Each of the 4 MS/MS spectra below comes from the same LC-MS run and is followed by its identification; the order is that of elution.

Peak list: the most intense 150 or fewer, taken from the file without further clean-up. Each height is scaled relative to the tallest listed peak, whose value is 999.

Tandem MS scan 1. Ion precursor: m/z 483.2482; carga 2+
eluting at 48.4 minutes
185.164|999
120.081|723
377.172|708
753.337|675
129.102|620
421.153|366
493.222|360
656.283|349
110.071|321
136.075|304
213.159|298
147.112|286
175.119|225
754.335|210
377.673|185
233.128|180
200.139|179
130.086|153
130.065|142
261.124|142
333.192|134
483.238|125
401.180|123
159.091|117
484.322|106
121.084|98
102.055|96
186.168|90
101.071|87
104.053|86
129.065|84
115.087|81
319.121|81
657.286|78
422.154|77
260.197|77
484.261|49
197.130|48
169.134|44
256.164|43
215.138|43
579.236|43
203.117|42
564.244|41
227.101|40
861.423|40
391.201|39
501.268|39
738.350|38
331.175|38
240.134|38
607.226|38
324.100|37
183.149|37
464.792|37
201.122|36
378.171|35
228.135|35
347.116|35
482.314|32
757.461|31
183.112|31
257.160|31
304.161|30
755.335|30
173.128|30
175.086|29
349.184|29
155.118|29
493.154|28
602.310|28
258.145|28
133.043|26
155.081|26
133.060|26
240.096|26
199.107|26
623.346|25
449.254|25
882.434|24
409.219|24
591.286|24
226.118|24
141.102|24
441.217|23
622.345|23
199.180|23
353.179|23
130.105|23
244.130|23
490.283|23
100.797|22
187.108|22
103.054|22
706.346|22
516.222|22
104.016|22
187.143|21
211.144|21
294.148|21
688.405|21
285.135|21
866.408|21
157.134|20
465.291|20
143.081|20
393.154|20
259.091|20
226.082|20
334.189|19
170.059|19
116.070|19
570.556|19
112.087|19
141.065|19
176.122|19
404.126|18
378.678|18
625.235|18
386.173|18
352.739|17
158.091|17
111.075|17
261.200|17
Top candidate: VLPYC(cam)WK (confidence 99%)
Elemental formula: C47H68N10O10S
Annotation: 129.102 [y1-H2O], 130.086 [y1-NH3], 130.105 [y1-H2O 13C], 133.043 [imm(C(cam))], 136.075 [imm(Y)], 147.112 [y1], 159.091 [imm(W)], 183.149 [int(LP-CO)], 185.164 [a2], 186.168 [a2 13C], 211.144 [int(LP)], 213.159 [b2], 233.128 [int(PY-CO)], 261.124 [int(PY)], 319.121 [int(C(cam)W-CO)], 324.100 [int(YC(cam))], 333.192 [y2], 347.116 [int(C(cam)W)], 377.172 [y5++], 377.673 [y5++ 13C], 378.171 [y5++ 13C2], 421.153 [int(PYC(cam))], 422.154 [int(PYC(cam)) 13C], 493.222 [y3], 656.283 [y4], 657.286 [y4 13C], 753.337 [y5], 754.335 [y5 13C], 755.335 [y5 13C2]

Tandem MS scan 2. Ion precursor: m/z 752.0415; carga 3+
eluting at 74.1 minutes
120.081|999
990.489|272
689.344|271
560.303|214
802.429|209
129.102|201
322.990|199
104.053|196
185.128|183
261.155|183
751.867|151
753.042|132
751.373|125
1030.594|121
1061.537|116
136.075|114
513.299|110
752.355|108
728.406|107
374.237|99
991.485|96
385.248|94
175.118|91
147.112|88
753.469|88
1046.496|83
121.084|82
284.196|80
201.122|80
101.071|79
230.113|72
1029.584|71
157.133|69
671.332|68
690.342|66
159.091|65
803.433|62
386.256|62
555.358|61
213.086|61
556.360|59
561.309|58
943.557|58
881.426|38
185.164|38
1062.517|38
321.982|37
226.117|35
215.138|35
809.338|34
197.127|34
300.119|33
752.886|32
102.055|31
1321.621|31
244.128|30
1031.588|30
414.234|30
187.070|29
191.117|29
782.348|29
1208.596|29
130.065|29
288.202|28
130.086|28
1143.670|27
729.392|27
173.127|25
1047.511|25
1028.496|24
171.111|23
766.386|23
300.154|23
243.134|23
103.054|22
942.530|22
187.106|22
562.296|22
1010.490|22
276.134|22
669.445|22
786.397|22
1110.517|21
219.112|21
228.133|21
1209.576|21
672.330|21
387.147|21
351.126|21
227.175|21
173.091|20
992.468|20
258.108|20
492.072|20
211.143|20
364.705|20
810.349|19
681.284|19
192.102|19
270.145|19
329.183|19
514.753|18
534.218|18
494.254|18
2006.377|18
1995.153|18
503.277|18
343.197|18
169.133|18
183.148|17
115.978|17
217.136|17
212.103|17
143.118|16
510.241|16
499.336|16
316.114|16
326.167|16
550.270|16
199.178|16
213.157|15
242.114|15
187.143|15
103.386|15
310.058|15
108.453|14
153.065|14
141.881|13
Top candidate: LAVTQPN(deam)SSFFAGMLEGELNK (confidence 95%)
Elemental formula: C100H156N24O33S
Annotation: 101.071 [imm(Q)], 102.055 [imm(E)], 104.053 [imm(M)], 120.081 [imm(F)], 121.084 [imm(F) 13C], 129.102 [y1-H2O], 130.086 [y1-NH3], 143.118 [int(AV-CO)], 147.112 [y1], 157.133 [a2], 171.111 [int(AV)], 173.127 [int(VT-CO)], 185.128 [b2], 187.070 [int(EG)], 191.117 [int(FA-CO)], 201.122 [int(VT)], 212.103 [int(TQ-H2O)], 213.086 [int(PN(deam))], 215.138 [int(LE-CO)], 219.112 [int(FA)], 226.117 [int(QP)], 228.133 [int(LN)], 230.113 [int(TQ)], 243.134 [int(LE)], 244.128 [y2-NH3], 261.155 [y2], 276.134 [int(FAG)], 284.196 [b3], 300.119 [int(PN(deam)S)], 300.154 [int(LEG)], 316.114 [int(EGE)], 329.183 [int(VTQ)], 374.237 [y3], 385.248 [b4], 387.147 [int(PN(deam)SS)], 503.277 [y4], 513.299 [b5], 534.218 [int(PN(deam)SSF)], 560.303 [y5], 561.309 [y5 13C], 671.332 [y6-H2O], 672.330 [y6-H2O 13C], 681.284 [int(PN(deam)SSFF)], 689.344 [y6], 690.342 [y6 13C], 802.429 [y7], 803.433 [y7 13C], 881.426 [b9-H2O], 990.489 [y9], 991.485 [y9 13C], 1028.496 [b10-H2O], 1061.537 [y10], 1208.596 [y11]

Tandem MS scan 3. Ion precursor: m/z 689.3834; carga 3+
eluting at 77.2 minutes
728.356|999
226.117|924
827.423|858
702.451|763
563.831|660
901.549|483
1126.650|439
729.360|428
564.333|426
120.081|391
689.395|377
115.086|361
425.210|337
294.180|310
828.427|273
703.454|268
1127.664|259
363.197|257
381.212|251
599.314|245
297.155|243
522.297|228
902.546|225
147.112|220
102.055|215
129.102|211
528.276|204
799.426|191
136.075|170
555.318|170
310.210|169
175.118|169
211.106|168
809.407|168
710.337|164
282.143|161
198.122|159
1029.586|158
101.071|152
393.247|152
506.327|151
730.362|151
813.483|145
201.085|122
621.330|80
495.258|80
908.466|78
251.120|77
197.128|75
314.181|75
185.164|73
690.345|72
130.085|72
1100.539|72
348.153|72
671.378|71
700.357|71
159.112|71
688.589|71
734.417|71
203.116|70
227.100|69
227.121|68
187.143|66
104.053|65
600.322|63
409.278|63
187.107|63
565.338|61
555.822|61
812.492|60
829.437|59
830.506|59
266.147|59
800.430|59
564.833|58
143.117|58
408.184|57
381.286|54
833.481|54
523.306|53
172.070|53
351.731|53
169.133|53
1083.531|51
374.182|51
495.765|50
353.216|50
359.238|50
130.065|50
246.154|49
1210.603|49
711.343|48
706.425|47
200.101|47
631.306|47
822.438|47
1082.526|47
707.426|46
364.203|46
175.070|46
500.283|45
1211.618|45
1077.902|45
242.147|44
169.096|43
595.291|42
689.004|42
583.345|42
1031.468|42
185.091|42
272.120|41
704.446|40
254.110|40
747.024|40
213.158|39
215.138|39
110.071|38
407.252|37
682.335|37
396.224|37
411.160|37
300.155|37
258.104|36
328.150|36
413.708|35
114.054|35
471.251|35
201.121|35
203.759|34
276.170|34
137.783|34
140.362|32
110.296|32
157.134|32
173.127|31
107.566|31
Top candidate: (ac)-APPSVFAEVPQAQPVLVFK (confidence 99%)
Elemental formula: C99H152N22O26
Annotation: 101.071 [imm(Q)], 102.055 [imm(E)], 114.054 [b1], 120.081 [imm(F)], 129.102 [y1-H2O], 130.085 [y1-NH3], 147.112 [y1], 197.128 [y3++], 211.106 [b2], 276.170 [y2-H2O], 282.143 [int(PPS)], 294.180 [y2], 297.155 [int(PQA)], 300.155 [int(AEV)], 310.210 [int(PVL)], 348.153 [int(FAE)], 351.731 [y6++], 381.212 [int(PPSV)], 393.247 [y3], 396.224 [int(VPQA)], 409.278 [int(PVLV)], 425.210 [int(PQAQ)], 506.327 [y4], 528.276 [int(PPSVF)], 555.318 [y10-NH3++], 555.822 [y10-NH3++ 13C], 563.831 [y10++], 564.333 [y10++ 13C], 564.833 [y10++ 13C2], 565.338 [y10++ 13C3], 599.314 [int(PPSVFA)], 600.322 [int(PPSVFA) 13C], 621.330 [int(PQAQPV)], 631.306 [int(PSVFAE)], 702.451 [y6], 703.454 [y6 13C], 813.483 [y7-NH3], 830.506 [y7], 901.549 [y8], 902.546 [y8 13C], 1126.650 [y10]

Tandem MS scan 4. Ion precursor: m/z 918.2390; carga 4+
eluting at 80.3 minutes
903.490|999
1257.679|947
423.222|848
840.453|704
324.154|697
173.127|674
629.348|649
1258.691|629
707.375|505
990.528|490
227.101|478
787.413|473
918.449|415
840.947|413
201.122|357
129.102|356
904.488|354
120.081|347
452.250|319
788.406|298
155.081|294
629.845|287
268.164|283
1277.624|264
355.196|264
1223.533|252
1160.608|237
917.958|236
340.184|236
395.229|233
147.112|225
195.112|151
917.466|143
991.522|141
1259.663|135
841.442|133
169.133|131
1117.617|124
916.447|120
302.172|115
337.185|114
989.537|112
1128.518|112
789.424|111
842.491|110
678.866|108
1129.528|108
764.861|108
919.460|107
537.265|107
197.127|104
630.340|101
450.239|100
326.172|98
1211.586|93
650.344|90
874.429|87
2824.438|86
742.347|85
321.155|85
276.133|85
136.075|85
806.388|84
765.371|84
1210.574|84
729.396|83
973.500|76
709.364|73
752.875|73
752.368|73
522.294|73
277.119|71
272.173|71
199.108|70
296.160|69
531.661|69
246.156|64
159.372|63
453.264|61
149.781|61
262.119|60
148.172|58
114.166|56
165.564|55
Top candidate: TVTLGKELFQC(cam)PELLFNPPEVPGLSPVGLSTMAK (confidence 90%)
Elemental formula: C167H269N39O49S2
Annotation: 120.081 [imm(F)], 129.102 [y1-H2O], 147.112 [y1], 155.081 [int(PG)], 169.133 [int(VP-CO)], 173.127 [a2], 195.112 [int(PP)], 197.127 [int(VP)], 199.108 [int(PE-CO)], 201.122 [b2], 227.101 [int(PE)], 262.119 [int(FN)], 268.164 [int(PGL)], 276.133 [int(FQ)], 302.172 [b3], 324.154 [int(PPE)], 326.172 [int(PEV)], 340.184 [int(PEL)], 355.196 [int(PGLS)], 423.222 [int(PPEV)], 450.239 [y4], 452.250 [y9++], 537.265 [y5], 629.348 [y13++], 629.845 [y13++ 13C], 650.344 [y6], 678.866 [y14++], 707.375 [y7], 729.396 [b7], 752.368 [b13++], 752.875 [b13++ 13C], 789.424 [y8-NH3], 840.453 [y17++], 842.491 [b8], 903.490 [y9], 904.488 [y9 13C], 973.500 [y10-NH3], 990.528 [y10], 1117.617 [b10], 1160.608 [y12], 1257.679 [y13], 1258.691 [y13 13C], 1259.663 [b11-H2O], 1277.624 [b11]

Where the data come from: The sample comes from Homo sapiens. Sample conditions: material: ejaculated spermatozoa. Protease: trypsin. Which fragmentation method? HCD.